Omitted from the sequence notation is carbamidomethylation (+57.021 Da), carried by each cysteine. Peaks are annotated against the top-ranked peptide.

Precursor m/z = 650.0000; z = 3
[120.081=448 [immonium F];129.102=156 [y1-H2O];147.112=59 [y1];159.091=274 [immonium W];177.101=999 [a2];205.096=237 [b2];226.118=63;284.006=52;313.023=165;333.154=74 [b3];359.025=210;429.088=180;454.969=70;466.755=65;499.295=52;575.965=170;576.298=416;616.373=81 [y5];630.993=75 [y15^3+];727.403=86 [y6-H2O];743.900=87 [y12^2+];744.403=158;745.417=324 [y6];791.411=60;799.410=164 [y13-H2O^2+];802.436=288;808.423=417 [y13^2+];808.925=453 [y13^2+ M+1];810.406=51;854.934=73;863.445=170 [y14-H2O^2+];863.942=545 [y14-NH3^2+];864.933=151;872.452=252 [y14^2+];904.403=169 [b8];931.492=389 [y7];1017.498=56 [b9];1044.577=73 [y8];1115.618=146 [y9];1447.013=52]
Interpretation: GFQEENKALWENNKLK
Chance of being right: 0.99
Next best: n/a
PTMs: none
Precursor error: -3.5 ppm
Cleavages seen: 10 of 15
Residues whose order the peaks leave open: E5-K7, N12-L15

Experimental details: Origin (species): Homo sapiens. enzyme=trypsin. Peptides were fragmented with HCD.